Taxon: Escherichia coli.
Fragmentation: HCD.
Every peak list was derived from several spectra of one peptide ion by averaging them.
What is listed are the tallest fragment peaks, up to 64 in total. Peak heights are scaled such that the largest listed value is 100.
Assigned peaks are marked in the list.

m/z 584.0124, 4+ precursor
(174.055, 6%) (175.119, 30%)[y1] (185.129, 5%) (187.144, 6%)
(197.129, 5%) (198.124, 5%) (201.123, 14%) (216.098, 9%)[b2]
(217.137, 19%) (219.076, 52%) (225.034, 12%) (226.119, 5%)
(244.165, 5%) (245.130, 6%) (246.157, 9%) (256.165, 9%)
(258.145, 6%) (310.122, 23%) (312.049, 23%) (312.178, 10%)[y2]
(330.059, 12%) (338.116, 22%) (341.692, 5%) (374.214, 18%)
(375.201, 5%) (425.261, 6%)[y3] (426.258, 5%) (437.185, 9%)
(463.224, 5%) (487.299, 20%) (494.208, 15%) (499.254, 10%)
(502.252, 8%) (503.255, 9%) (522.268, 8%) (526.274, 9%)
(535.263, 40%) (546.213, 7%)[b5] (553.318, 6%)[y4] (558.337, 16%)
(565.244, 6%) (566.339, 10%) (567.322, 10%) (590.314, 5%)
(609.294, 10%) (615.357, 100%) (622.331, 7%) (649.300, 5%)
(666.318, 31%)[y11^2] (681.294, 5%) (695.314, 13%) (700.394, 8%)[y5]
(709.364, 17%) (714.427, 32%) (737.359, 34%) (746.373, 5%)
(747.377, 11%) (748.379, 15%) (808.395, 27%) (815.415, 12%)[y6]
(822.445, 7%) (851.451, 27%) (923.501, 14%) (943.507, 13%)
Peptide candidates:
1. SQTNDLDDLDGDTQDFQIHR, 0.99
Mods: none | Calculated mass: 2332.0204 Da | Explained intensity: 13% | Backbone bonds with an ion: 9 of 19 | Protein match: Type I restriction enzyme EcoKI methylase subunit (hsdM, P08957) | Protein positions: 191-210 | Species: Escherichia coli